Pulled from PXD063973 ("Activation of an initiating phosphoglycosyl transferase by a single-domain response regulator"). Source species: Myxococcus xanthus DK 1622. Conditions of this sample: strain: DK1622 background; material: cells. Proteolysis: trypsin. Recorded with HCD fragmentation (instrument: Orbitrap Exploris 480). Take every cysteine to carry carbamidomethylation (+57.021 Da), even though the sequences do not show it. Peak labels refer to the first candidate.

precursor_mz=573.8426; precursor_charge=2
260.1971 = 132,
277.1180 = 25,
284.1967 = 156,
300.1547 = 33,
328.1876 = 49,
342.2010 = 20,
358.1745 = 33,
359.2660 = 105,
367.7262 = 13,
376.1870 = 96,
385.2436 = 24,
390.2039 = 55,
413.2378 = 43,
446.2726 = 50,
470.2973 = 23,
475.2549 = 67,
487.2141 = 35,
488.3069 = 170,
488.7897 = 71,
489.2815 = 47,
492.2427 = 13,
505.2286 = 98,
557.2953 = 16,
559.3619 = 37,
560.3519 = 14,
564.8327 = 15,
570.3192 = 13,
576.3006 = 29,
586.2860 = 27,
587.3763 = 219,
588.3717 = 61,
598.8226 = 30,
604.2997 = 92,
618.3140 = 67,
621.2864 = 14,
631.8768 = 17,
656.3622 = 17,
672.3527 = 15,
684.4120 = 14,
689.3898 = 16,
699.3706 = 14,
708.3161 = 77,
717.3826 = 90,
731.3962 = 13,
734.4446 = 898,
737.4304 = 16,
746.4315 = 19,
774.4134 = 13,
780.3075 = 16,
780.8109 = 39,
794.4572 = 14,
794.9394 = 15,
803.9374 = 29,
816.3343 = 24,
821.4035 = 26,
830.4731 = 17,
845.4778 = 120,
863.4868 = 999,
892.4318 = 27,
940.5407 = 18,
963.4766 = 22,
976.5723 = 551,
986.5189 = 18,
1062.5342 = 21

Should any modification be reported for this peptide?
No.

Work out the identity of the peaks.
260.1971 → y2
277.1180 → int EF
284.1967 → b3
328.1876 → int VEV
342.2010 → int EVL
358.1745 → int EFV-H2O
359.2660 → y3
367.7262 → y6++
376.1870 → int EFV
385.2436 → a4
390.2039 → int IEF
413.2378 → b4
470.2973 → y4-H2O
475.2549 → int FVEV
488.3069 → y4
488.7897 → y8++
505.2286 → int EFVE
564.8327 → precursor-H2O++
587.3763 → y5
734.4446 → y6
845.4778 → y7-H2O
863.4868 → y7
976.5723 → y8

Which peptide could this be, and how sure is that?
GIIEFVEVLK
Assignment confidence: 99%
Competing matches: none close
Apparently also in the isolation window: SAAVDLVVAAISEESTR, 3+, precursor 573.30. Ions: y4 492.2427, b6 557.2953, y5 621.2864, b7 656.3622, y6 708.3161, y7 821.4035, y8 892.4318, y9 963.4766